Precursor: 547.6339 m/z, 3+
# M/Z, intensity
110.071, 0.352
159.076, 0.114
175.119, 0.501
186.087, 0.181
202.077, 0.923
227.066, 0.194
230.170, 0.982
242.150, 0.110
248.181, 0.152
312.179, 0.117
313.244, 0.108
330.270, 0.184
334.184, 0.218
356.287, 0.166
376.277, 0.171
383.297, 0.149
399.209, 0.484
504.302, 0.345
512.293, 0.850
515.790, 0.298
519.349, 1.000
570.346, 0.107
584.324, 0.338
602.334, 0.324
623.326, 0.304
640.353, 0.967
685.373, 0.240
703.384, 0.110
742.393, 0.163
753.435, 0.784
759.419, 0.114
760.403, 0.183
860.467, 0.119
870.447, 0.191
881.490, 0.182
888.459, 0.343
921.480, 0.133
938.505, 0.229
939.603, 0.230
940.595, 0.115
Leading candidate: EDK(+229.16)TGQLQLSHR, 0.99
Mods: a TMT 6/10/11-plex tag on K3; Monoisotopic mass: 1639.8845 Da; Error: -2.8 ppm; Bond coverage: 9 of 11; Order not fixed by the main ion series: E1-K3
Matched peaks: y1 = 175.119, y2 = 312.179, y3 = 399.209, y4 = 512.293, y5 = 640.353, y6 = 753.435, y7 = 881.490, b3 = 602.334, b4 = 703.384, b5 = 760.403, b6 = 888.459, y5-NH3 = 623.326, y8-NH3 = 921.480, b2-H2O = 227.066, b3-H2O = 584.324, b4-H2O = 685.373, b5-H2O = 742.393, b6-H2O = 870.447, a6 = 860.467, internal TG = 159.076, internal GQ = 186.087, internal QL = 242.150, immonium H = 110.071, cleaved tag = 230.170

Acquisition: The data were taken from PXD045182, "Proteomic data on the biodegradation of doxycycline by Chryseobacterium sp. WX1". Sample: Chryseobacterium sp. P567. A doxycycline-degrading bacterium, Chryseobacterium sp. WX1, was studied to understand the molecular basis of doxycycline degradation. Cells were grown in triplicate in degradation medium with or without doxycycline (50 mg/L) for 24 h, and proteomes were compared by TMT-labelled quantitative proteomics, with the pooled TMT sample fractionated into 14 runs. Experimental condition: strain: WX1; material: cells; time: 24 h; medium: doxycycline degradation medium. The peptides come from proteins digested with trypsin. Instrument = Orbitrap Exploris 480; fragmentation = HCD.